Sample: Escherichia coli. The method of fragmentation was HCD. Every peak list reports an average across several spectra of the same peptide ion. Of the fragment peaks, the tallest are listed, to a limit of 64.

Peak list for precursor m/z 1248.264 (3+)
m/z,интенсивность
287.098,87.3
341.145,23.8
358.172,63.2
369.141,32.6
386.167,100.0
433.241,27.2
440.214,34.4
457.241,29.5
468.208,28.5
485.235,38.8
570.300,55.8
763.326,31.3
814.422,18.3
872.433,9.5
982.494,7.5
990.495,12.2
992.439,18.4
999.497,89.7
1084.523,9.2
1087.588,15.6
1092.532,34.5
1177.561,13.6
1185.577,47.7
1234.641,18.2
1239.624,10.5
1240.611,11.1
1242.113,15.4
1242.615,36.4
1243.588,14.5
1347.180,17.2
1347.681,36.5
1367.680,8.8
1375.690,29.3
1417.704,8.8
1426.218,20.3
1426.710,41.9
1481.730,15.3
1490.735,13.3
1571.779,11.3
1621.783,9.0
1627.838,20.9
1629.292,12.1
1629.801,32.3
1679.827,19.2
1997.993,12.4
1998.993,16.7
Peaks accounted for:
| m/z | ion |
|---|---|
| 433.241 | y4 |
| 570.300 | y5 +H |
| 1087.588 | y9 |
| 1627.838 | y14 |
| 814.422 | y14^2 |
| 1997.993 | y18 |
| 999.497 | y18^2 |
| 1092.532 | y20^2 +GE |
| 1185.577 | y21^2 +W |
| 1242.113 | y22^2 +I |
| 1347.180 | y24^2 +PI |
| 1375.690 | y25^2 +G |
| 1426.218 | y26^2 +T |
| 1490.735 | y27^2 +Q(deam) |
| 287.098 | b3 +N(deam)GN |
| 386.167 | b4 +V |
| 485.235 | b5 +V |
| 763.326 | b7 +DY |
| 990.495 | y18-H2O^2 |
| 1417.704 | y26-NH3^2 |
| 1481.730 | y27-H2O^2 |
| 369.141 | b4-NH3 |
| 468.208 | b5-NH3 |
| 358.172 | a4 |
| 457.241 | a5 |
| 341.145 | internal GEPG |
| 1242.615 | y22^2+i |
| 1347.681 | y24^2+i |
| 1426.710 | y26^2+i |
| 1998.993 | y18+i |
Sequences that fit: {"N(deam)GNVVDYQ(deam)TGPIIWGEPGTN(deam)GQHAFYQLIHQGTK": 0.65, "NGN(deam)VVDYQ(deam)TGPIIWGEPGTN(deam)GQHAFYQLIHQGTK": 0.25}
Species: Escherichia coli